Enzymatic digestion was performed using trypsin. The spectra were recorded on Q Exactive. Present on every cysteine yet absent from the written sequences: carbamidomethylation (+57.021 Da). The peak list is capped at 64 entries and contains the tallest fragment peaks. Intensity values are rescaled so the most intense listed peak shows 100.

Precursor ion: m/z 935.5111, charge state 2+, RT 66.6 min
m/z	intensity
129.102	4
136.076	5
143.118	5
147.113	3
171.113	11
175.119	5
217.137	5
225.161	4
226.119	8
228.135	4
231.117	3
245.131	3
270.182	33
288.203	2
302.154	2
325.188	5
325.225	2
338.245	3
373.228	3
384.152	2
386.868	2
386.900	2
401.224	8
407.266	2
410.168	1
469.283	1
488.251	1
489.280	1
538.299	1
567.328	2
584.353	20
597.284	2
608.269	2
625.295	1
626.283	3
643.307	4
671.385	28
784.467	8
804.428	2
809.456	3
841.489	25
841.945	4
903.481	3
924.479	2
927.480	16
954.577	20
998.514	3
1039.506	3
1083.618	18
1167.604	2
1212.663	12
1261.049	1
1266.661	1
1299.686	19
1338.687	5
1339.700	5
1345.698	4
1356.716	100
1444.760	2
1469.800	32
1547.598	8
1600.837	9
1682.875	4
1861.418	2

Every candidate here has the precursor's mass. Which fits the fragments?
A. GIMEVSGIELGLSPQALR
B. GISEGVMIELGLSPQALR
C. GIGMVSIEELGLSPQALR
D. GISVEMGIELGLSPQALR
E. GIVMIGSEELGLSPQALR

E.

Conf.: 0.99
Assignments:
- a2+, 143.118
- b2+, 171.113
- y1+, 175.119
- MI-CO internal, 217.137
- PQ internal, 226.119
- VM internal, 231.117
- MI internal, 245.131
- b3+, 270.182
- y2+, 288.203
- MIG internal, 302.154
- a4+, 373.228
- b4+, 401.224
- y9-NH3++, 469.283
- y5-NH3+, 567.328
- y5+, 584.353
- y6+, 671.385
- y7+, 784.467
- y8+, 841.489
- y16-NH3++, 841.945
- y9+, 954.577
- y10+, 1083.618
- y11+, 1212.663
- y12+, 1299.686
- y13-NH3+, 1339.700
- y13+, 1356.716
- y14+, 1469.800
- y15+, 1600.837
- y16-NH3+, 1682.875
Likely co-fragmented peptide: QASNPFYLSDPVGYVKDDGTISIYR (3+, m/z 935.80): y4+ 538.299, y7+ 809.456, y8+ 924.479, y9+ 1039.506, y10+ 1167.604